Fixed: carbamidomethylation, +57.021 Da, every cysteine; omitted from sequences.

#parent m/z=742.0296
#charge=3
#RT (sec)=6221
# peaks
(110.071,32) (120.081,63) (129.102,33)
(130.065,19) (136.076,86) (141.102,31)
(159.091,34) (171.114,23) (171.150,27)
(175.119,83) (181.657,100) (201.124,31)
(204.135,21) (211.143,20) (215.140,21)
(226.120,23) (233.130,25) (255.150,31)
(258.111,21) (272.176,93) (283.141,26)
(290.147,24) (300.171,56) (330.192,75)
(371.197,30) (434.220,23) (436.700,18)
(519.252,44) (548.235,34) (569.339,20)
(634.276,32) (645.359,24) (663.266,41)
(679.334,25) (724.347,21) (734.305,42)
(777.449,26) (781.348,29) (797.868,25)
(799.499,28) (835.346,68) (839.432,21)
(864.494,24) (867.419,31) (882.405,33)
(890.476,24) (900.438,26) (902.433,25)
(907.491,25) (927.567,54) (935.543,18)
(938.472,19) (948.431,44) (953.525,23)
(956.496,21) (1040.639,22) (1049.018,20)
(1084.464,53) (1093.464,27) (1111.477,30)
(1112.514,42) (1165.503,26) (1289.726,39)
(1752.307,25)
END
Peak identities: 175.119 y1 +R, 519.252 y5, 634.276 y6 +D, 781.348 y7 +F, 882.405 y8 +T, 1084.464 y10 +SD, 956.496 b11, 839.432 b10-H2O, 120.081 imm F
Call: TGLDGIGGVSVLASDTFDAEGSR
Confidence in the match: 0.90
Lower-ranked matches: VVDGVVSDEIVYLTADEEDR via the M+1 peak 0.05
Different peptides fit this precursor.
Modified residues: none; Theoretical neutral mass: 2223.0655 Da; Cleavages seen: 7 of 22; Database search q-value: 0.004; Species: Mycobacterium tuberculosis; Neutral mass: 2223.067 Da; Stretches of unproven order: T1-V11, L12-A13, S14-D15, A19-S22

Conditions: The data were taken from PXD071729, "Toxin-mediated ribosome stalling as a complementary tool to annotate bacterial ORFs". Source organism: Mycobacterium tuberculosis H37Rv. Digest: trypsin. Acquisition instrument: Orbitrap Eclipse.